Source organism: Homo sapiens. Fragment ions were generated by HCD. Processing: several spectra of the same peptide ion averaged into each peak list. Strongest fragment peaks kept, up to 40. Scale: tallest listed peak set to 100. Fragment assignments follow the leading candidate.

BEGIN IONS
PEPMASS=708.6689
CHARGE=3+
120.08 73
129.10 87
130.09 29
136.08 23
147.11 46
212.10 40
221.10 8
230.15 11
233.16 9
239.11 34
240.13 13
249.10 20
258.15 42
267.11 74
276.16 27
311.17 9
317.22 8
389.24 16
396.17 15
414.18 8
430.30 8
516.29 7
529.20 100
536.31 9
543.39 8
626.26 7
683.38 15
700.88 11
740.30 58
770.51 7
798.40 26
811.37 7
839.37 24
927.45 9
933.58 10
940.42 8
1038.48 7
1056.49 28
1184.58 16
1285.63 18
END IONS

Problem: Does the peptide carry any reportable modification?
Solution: No, nothing to report.

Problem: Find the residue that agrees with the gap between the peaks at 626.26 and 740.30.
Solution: A gap of 114.04 fits asparagine (N), residue mass 114.04.

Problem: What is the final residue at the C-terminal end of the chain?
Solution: Residue: lysine (K).

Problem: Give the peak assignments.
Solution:
y1+ +K 147.11
y2+ +E 276.16
y3+ +L 389.24
y4+ +F 536.31
y5+ +F 683.38
y6+ +D 798.40
y7+ +E 927.45
y8+ +E 1056.49
y9+ +K 1184.58
y10+ +T 1285.63
b2+ +HE 267.11
b3+ +F 414.18
b4+ +D 529.20
b5+ +P 626.26
b6+ +N 740.30
b7+ +V 839.37
b8+ +T 940.42
y1-H2O+ 129.10
y1-NH3+ 130.09
y2-H2O+ 258.15
y8-H2O+ 1038.48
b2-H2O+ 249.10
b3-H2O+ 396.17
a2+ 239.11
a7+ 811.37
internal PN 212.10
internal TK 230.15
internal PNV 311.17
F immonium 120.08

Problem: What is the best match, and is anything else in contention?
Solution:
1. HEFDPNVTKEEDFFLEK, 0.99

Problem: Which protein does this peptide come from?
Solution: Serpin A12 (SERPINA12, Q8IW75), residues 216 to 232.

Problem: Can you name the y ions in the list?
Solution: y1, y2, y3, y4, y5, y6, y7, y8, y9 and y10.

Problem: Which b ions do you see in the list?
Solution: b2, b3, b4, b5, b6, b7 and b8.